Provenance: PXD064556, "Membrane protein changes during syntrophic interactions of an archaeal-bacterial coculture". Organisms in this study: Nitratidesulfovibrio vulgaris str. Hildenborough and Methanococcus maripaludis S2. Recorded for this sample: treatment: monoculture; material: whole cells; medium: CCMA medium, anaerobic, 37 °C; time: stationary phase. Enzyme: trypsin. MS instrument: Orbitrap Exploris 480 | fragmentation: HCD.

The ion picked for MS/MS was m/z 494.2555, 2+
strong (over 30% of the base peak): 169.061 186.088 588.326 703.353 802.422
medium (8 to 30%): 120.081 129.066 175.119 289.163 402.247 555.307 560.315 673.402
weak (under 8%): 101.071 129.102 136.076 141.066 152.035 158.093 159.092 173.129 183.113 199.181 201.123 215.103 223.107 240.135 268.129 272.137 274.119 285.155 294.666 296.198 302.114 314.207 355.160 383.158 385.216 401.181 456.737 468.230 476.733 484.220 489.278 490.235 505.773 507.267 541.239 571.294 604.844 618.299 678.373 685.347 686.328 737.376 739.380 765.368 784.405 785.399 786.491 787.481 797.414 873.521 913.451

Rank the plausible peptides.
#1 GQVDWLNR	99%

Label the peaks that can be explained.
175.119: y1+
289.163: y2+
402.247: y3+
588.326: y4+
294.666: y4++
703.353: y5+
802.422: y6+
186.088: b2+
285.155: b3+
272.137: y2-NH3+
385.216: y3-NH3+
571.294: y4-NH3+
685.347: y5-H2O+
686.328: y5-NH3+
784.405: y6-H2O+
785.399: y6-NH3+
913.451: y7-NH3+
456.737: y7-H2O++
169.061: b2-NH3+
268.129: b3-NH3+
383.158: b4-NH3+
158.093: a2+
215.103: int VD
274.119: int DW-CO
302.114: int DW
401.181: int VDW
101.071: Q immonium
159.092: W immonium
Likely co-fragmented peptide: ISIIASGGIR (2+, m/z 493.80): b2+ 201.123, b3+ 314.207, y5+ 489.278, y6+ 560.315, y7+ 673.402, y9+ 873.521